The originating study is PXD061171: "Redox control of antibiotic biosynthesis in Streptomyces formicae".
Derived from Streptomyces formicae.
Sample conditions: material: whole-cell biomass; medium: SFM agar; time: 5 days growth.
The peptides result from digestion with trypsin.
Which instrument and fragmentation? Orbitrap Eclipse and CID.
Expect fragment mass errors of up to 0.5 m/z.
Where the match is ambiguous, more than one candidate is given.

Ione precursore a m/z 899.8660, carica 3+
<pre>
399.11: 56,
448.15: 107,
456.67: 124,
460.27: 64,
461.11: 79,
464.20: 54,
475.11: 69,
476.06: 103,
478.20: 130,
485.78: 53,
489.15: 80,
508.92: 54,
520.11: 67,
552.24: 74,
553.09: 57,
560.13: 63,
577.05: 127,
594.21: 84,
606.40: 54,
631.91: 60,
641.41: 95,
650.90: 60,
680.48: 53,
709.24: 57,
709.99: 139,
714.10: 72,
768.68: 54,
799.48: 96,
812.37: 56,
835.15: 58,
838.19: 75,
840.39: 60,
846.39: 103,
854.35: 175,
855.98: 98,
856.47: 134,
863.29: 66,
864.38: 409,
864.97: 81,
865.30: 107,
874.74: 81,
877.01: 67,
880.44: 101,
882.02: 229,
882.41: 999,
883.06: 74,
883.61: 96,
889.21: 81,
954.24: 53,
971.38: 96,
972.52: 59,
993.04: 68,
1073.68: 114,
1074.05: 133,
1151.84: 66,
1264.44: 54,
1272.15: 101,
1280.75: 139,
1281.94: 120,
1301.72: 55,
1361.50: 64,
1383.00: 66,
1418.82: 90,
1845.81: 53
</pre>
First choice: [TMTpro]-VALPQVGSLFTPLVQQYTK[TMTpro] - fairly confident, 90%
Mods: a TMTpro tag on the N-terminus and a TMTpro tag on K19
Chemical formula: C114[13C]14H207N25[15N]4O33
Monoisotopic mass: 2696.5762 Da
Bonds covered: 4 of 18
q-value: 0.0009
Protein: Maltose/maltodextrin ABC transporter, substrate binding periplasmic protein MalE (KY5_2223, A0A291Q685)
Precursor neutral mass: 2696.576 Da
Residues whose order the peaks leave open: V1-G7, S8-T11, P12-V14, Q15-Y17, T18-K19
Ion assignments: 552.24 -> y2, 856.47 -> y12-17^2 or y12-18^2, 864.38 -> b14^2, 864.97 -> y12^2, 971.38 -> y5, 972.52 -> y5 13C, 1074.05 -> b17^2, 1151.84 -> b9-18, 1280.75 -> y8, 1281.94 -> y8 13C